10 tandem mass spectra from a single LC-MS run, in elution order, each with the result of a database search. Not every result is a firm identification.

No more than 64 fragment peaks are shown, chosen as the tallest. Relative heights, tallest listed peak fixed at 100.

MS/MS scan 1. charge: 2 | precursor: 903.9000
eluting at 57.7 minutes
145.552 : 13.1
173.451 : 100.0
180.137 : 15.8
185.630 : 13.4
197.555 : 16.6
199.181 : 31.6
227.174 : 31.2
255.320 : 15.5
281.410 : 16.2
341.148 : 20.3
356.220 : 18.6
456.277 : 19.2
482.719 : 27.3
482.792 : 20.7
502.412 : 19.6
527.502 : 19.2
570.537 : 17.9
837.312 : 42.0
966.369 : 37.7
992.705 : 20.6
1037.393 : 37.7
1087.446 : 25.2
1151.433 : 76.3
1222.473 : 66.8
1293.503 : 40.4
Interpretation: LLESAAANAENNN(deam)GM(ox)DR
Confidence: moderate
Competing matches: LLESAAANAENN(deam)NGM(ox)DR (very low); LLESAAANAEN(deam)NNGM(ox)DR (very low)
Localization is not certain.
From protein: Large ribosomal subunit protein uL22 (rplV, A0ABV1DCB6)
Observed mass: 1805.785 Da
Fragment ions, assuming the first: y10 at 1151.433, y11 at 1222.473, y7 at 837.312, y12 at 1293.503, y9 at 1037.393, a2 at 199.181, b2 at 227.174, b3 at 356.220

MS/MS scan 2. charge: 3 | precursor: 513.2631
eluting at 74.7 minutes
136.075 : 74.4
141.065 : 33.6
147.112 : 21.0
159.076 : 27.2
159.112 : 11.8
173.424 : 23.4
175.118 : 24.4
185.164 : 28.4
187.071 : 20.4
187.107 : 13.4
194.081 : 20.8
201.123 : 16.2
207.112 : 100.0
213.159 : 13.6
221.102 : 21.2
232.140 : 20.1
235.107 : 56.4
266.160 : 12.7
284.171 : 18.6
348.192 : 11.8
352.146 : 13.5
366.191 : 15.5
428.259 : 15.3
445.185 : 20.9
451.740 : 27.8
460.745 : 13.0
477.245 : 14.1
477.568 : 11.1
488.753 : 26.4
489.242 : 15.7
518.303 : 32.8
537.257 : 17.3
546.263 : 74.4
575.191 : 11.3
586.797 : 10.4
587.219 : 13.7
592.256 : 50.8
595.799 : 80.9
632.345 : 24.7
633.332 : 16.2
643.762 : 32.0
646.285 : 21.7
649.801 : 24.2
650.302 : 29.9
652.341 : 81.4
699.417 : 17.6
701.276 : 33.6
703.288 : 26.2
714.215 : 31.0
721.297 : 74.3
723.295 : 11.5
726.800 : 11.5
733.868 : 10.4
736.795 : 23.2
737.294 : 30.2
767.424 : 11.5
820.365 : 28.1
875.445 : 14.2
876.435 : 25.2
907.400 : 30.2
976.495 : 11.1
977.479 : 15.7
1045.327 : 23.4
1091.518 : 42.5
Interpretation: AYLVN(deam)TGWNGTGKR
Confidence: low
Competing matches: AYLVNTGWN(deam)GTGKR (low)
Localization is not certain.
Observed mass: 1536.767 Da
Fragment ions, assuming the first: a2 at 207.112, y12++ at 652.341, y11++ at 595.799, imm. Y at 136.075, y10++ at 546.263, b2 at 235.107, y10 at 1091.518, y5 at 518.303, y9++ at 488.753, y6 at 632.345, y1 at 175.118, y10-H2O++ at 537.257, y8 at 875.445, b3 at 348.192, y9 at 976.495, y11-H2O++ at 586.797, y13++ at 733.868

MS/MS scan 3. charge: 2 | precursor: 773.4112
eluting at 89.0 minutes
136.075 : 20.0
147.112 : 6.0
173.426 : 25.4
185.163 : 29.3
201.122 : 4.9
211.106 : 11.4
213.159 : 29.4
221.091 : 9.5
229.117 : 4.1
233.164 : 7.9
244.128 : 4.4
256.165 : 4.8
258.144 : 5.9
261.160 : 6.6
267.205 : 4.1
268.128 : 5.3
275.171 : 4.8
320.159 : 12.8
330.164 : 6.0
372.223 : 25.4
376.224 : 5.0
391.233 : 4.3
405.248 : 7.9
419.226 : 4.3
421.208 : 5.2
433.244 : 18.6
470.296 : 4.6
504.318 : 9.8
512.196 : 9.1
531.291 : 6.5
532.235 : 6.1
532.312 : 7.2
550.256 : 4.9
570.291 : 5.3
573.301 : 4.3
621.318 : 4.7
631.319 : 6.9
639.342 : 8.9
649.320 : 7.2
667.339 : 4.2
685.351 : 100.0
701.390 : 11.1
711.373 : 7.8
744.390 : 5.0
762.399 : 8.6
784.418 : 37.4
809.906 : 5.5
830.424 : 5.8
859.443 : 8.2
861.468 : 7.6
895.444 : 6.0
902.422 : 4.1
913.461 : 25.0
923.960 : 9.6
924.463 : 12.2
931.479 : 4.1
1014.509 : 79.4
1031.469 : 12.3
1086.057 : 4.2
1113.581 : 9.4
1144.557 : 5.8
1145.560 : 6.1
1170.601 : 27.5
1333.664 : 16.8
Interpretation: VLYGVTEVPS(fo)TPAGK
Confidence: moderate
Competing matches: VLYGVTEVPST(fo)PAGK (very low)
Localization is not certain.
Observed mass: 1544.808 Da
Fragment ions, assuming the first: y7 at 685.351, y10 at 1014.509, y8 at 784.418, b2 at 213.159, a2 at 185.163, y12 at 1170.601, y4 at 372.223, y9 at 913.461, imm. Y at 136.075, b4 at 433.244, y13 at 1333.664, internal-YGV at 320.159, internal-EV-H2O at 211.106, a5 at 504.318, internal-YG at 221.091, y11 at 1113.581, b7 at 762.399, a4 at 405.248, b8 at 861.468, b5 at 532.312, y1 at 147.112, y9-H2O at 895.444, internal-VTE at 330.164, y3-NH3 at 258.144, y6-H2O at 570.291, internal-YGVT at 421.208, b3 at 376.224, b7-H2O at 744.390, internal-VT at 201.122, y3 at 275.171, y13++ at 667.339, internal-EV at 229.117

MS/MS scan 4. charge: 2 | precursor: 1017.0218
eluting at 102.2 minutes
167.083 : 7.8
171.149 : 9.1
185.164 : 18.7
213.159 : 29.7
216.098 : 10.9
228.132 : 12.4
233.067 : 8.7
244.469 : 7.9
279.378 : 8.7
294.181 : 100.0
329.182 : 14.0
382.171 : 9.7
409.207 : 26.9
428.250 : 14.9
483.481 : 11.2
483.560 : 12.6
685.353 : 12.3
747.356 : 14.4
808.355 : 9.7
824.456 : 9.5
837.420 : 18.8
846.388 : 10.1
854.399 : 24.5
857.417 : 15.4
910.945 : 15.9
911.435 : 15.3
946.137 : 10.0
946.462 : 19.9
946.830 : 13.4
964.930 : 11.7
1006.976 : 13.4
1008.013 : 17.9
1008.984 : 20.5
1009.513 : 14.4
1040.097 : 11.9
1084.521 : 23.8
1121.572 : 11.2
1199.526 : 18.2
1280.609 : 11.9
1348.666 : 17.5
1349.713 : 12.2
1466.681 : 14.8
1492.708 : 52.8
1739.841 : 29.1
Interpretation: IVINTPSSHGGIGDLYN(deam)FK
Confidence: high
Competing matches: -
Formula: C92H141N23O29
Calculated monoisotopic mass: 2032.0266 Da
Precursor mass error: +1.2 ppm
Observed mass: 2032.029 Da
Fragment ions: y2 at 294.181, y14 at 1492.708, b2 at 213.159, b17 at 1739.841, y3 at 409.207, y16++ at 854.399, y10 at 1084.521, a2 at 185.164, precursor-H2O++ at 1008.013, b14 at 1348.666, y17++ at 910.945, y7 at 857.417, internal-VINT at 428.250, y9-H2O at 1009.513, internal-INT at 329.182, internal-IN at 228.132, y5 at 685.353, internal-NT at 216.098

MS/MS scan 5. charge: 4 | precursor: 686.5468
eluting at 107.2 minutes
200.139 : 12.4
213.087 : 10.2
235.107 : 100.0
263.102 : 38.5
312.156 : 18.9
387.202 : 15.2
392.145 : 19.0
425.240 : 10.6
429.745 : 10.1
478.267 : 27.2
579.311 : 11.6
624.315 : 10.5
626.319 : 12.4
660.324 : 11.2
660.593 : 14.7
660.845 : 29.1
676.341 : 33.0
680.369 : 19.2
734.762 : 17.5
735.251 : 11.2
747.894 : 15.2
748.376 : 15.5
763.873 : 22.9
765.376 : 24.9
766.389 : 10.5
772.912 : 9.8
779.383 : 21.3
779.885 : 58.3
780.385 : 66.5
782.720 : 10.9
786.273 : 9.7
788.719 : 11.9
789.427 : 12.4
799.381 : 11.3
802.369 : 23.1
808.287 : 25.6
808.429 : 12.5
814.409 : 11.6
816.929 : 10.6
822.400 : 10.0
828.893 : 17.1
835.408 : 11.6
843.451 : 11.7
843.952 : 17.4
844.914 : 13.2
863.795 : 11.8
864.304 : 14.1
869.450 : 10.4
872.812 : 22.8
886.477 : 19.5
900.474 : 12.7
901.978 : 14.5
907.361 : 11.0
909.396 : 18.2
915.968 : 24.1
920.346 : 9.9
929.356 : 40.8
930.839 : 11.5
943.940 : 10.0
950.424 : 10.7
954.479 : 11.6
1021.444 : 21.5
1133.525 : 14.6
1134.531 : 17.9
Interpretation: no reliable match
Observed mass: 2742.158 Da

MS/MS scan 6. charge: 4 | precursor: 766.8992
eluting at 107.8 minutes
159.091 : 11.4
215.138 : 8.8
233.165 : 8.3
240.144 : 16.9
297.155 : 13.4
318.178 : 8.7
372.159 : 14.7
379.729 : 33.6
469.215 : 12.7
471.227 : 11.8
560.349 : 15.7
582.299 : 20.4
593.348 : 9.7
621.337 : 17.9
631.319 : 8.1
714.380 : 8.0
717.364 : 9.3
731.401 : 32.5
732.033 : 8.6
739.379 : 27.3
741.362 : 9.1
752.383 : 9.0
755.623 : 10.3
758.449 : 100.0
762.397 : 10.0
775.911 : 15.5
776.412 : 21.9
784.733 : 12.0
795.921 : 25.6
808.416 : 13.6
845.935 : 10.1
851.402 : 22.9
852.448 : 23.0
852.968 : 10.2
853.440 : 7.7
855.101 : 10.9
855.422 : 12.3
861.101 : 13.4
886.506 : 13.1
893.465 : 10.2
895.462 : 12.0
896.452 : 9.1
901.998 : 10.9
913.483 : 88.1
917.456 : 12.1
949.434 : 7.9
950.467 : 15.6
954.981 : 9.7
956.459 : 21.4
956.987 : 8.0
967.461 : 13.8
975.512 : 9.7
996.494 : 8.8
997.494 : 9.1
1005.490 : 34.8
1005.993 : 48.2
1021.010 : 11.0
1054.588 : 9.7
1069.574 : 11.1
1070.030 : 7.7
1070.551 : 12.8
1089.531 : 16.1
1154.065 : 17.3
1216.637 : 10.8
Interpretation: FADNYKDLPTLAFTHFQPAQPTTVGKR at M+1
Confidence: low
Competing matches: FADTYKELPTLAFTHFQPAQPTTVGKR (very low)
Different peptides fit this precursor.
Observed mass: 3063.568 Da (M+1 peak)
Fragment ions, assuming the first: y7 at 758.449, b17++ isotope at 1005.993, b17++ at 1005.490, y7++ at 379.729, y14-NH3++ isotope at 776.412, b19++ at 1089.531, y5 at 560.349, y14-NH3++ at 775.911, b8 at 967.461, internal-QPA at 297.155, y8 at 886.506, y16++ at 893.465, precursor-NH3++++ at 762.397, y10 at 1054.588, b17-H2O++ at 996.494, b8-H2O at 949.434

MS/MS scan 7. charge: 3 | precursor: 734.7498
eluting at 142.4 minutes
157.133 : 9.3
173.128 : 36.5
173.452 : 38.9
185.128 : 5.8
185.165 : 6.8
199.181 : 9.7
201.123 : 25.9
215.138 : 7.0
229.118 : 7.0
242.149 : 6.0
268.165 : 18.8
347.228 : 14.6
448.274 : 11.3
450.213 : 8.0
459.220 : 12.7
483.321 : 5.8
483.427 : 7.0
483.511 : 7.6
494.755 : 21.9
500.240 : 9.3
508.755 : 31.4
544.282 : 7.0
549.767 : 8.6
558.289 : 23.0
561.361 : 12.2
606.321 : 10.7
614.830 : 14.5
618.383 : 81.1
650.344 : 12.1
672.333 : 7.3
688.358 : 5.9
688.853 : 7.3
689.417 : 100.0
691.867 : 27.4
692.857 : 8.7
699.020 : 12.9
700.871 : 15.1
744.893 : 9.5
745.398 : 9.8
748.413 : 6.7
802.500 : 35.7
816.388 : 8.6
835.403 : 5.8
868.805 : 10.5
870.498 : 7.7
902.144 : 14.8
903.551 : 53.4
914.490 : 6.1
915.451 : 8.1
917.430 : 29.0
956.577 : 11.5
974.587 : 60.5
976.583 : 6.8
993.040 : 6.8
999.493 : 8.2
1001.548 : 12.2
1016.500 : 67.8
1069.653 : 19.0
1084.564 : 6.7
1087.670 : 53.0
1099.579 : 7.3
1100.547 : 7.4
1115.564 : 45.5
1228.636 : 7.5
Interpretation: SLGSN(deam)NKTNVVLATLAGLTSLK
Confidence: moderate
Competing matches: SLGSNNKTN(deam)VVLATLAGLTSLK (very low); SLGSNN(deam)KTNVVLATLAGLTSLK (very low)
Localization is not certain.
Observed mass: 2201.228 Da
Fragment ions, assuming the first: y7 at 689.417, y6 at 618.383, b10 at 1016.500, y10 at 974.587, y9 at 903.551, y11 at 1087.670, b11 at 1115.564, a2 at 173.128, y8 at 802.500, b10++ at 508.755, b9 at 917.430, b14-H2O++ at 691.867, b2 at 201.123, b11++ at 558.289, y11-H2O at 1069.653, b14++ at 700.871, y3 at 347.228, b12++ at 614.830, b9++ at 459.220, y5 at 561.361, y20++ at 1001.548, b13++ at 650.344, y10-H2O at 956.577, y4 at 448.274, b12-NH3++ at 606.321, internal-LA-CO at 157.133, b10-NH3++ at 500.240, b11-NH3++ at 549.767, b9-H2O++ at 450.213, b12 at 1228.636, internal-TL at 215.138, y20-NH3++ at 993.040, b15-H2O++ at 748.413, internal-LAG at 242.149, internal-LA at 185.128

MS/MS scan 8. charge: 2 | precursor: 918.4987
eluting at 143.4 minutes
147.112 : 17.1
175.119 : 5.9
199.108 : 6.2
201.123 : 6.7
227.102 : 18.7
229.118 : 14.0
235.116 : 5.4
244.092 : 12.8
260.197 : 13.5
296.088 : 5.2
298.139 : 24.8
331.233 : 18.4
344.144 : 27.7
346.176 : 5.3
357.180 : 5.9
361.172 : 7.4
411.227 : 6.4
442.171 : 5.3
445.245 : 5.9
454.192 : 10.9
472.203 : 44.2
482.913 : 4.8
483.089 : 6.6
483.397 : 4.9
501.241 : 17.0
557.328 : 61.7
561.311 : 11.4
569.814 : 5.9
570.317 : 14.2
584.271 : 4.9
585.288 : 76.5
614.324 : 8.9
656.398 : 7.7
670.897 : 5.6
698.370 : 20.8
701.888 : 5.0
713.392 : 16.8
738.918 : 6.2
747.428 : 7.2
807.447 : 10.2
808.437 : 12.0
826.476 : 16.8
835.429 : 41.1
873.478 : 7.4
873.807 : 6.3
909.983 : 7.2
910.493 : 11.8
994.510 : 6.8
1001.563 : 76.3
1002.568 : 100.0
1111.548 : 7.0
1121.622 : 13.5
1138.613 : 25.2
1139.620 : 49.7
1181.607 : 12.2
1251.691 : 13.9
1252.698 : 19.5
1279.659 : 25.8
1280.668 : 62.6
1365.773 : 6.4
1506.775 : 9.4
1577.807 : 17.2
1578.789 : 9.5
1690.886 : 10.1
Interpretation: (fo)-SLDQLLHPTFVPEALK
Confidence: high
Competing matches: -
Formula: C85H134N20O25
Calculated monoisotopic mass: 1834.9829 Da
Precursor mass error: -0.0 ppm
Observed mass: 1834.983 Da
Fragment ions: b5 at 585.288, y9 at 1001.563, y5 at 557.328, b4 at 472.203, b7 at 835.429, b3 at 344.144, b11 at 1279.659, y10 at 1138.613, internal-PEA at 298.139, b6 at 698.370, internal-PE at 227.102, y3 at 331.233, y1 at 147.112, b2 at 229.118, y2 at 260.197, internal-DQ at 244.092, b4-H2O at 454.192, y6 at 656.398, precursor-NH3++ at 909.983, a2 at 201.123, internal-PT at 199.108, y10++ at 569.814, internal-PTFV at 445.245, internal-HP at 235.116, internal-PTF at 346.176

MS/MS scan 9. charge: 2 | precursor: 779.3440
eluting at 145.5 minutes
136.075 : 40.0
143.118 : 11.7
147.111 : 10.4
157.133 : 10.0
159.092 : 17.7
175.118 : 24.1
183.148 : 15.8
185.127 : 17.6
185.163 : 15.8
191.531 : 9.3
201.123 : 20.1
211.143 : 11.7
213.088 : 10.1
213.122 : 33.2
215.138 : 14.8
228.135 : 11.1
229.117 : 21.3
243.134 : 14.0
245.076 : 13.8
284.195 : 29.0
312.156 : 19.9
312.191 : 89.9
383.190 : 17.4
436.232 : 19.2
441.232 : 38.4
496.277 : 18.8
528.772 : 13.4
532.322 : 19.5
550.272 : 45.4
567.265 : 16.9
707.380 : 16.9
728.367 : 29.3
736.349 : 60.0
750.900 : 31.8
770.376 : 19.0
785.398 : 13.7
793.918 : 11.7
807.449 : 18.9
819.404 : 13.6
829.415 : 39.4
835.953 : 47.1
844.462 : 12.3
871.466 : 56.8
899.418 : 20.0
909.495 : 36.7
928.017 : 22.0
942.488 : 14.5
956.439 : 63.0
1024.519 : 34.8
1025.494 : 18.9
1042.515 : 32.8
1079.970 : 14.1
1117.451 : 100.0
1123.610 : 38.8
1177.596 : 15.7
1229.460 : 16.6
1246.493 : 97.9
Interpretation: [+27.9949]-LAVEC[+58.0055]GYWNNFR
Confidence: low
Competing matches: -
Observed mass: 1556.673 Da
Fragment ions: y8 at 1117.451, y9 at 1246.493, b3 at 312.191, y7 at 956.439, y5 at 736.349, y4 at 550.272, imm. Y at 136.075, b4 at 441.232, b2 at 213.122, a3 at 284.195, y1 at 175.118, internal-VE at 229.117, internal-VE-CO at 201.123, y6 at 899.418, y3 at 436.232, imm. W at 159.092, a2 at 185.127, y9-NH3 at 1229.460

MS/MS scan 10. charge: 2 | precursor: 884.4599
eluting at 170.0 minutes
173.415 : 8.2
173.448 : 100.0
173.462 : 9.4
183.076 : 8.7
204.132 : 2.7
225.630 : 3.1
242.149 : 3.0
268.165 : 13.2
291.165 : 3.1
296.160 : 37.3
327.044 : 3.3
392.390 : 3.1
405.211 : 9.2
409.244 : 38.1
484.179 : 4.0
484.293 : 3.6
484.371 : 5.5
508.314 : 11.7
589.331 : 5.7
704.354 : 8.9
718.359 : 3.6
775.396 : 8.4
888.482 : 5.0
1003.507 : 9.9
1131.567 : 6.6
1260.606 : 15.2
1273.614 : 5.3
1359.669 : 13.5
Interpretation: (fo)-GPLIVEQDLADALNSGK
Confidence: high
Competing matches: -
Formula: C76H126N20O28
Calculated monoisotopic mass: 1766.9050 Da
Precursor mass error: +0.1 ppm
From protein: D-2-hydroxyacid dehydrogenase (ABID13_002832, A0A3E2VS58)
Observed mass: 1766.905 Da
Fragment ions: b4 at 409.244, b3 at 296.160, y12 at 1260.606, y13 at 1359.669, a3 at 268.165, b5 at 508.314, y10 at 1003.507, y4 at 405.211, y7 at 704.354, b2 at 183.076, y8 at 775.396, y11 at 1131.567, y6 at 589.331, y9 at 888.482, y3 at 291.165, y2 at 204.132

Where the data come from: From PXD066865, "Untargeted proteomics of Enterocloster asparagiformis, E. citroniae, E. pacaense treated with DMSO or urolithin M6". Conditions of this sample: material: cell lysate; treatment: vehicle (DMSO); time: 4 h. The peptides come from proteins digested with trypsin. Run on Orbitrap Fusion.